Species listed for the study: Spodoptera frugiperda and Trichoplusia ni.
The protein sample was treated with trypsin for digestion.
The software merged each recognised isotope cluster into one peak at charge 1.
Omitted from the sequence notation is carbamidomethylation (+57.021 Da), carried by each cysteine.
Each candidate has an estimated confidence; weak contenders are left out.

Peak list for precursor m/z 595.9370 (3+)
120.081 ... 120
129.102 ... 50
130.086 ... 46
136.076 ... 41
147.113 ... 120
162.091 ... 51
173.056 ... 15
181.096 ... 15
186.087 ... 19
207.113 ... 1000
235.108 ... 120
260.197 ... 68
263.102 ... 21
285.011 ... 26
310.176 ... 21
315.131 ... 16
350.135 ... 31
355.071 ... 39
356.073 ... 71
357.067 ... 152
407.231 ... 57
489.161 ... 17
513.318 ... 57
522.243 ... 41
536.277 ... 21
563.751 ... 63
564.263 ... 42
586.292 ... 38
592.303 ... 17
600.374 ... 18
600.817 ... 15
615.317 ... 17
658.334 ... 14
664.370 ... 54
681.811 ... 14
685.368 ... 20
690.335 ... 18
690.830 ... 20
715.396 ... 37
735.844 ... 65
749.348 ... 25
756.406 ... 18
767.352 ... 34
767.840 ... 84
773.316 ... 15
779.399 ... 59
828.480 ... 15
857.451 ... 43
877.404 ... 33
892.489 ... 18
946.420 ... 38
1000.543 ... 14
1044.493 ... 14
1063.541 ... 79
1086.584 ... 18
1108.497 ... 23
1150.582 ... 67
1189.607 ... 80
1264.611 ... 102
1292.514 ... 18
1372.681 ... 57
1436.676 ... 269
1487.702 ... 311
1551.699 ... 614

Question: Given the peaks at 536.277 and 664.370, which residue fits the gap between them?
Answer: They sit 128.093 apart, and that matches lysine (K) (residue mass 128.095).

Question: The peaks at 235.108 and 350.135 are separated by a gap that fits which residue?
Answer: It works out to 115.027, which fits aspartate (D) (residue mass 115.027).

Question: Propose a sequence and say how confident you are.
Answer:
1. SFDGDNSGNIDKM[Oxidation]ELK (prob. 0.99)

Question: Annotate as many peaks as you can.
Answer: 207.113 = a2, 1551.699 = y14, 1487.702 = y14-CH4SO, 1436.676 = y13, 235.108 = b2, 120.081 = F immonium, 147.113 = y1, 1264.611 = y11, 767.840 = y14-NH3++, 1063.541 = y9, 260.197 = y2, 1150.582 = y10, 779.399 = y6, 1372.681 = y13-CH4SO, 664.370 = y5, 129.102 = y1-H2O, 130.086 = y1-NH3, 715.396 = y6-CH4SO, 767.352 = y14-H2O++, 350.135 = b3, 263.102 = internal FD, 536.277 = y4, 690.335 = y12++, 892.489 = y7, 1086.584 = y10-CH4SO, 600.374 = y5-CH4SO, 173.056 = internal DG, 828.480 = y7-CH4SO, 681.811 = y12-NH3++, 658.334 = y12-CH4SO++

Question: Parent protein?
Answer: Programmed cell death protein 6 (LOC113508585, A0A7E5X4V3, Trichoplusia ni), residues 86 to 101.

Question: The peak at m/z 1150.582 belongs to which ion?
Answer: The peak at m/z 1150.582 is y10: the last 10 residues (SGNIDKMELK), charge 1+.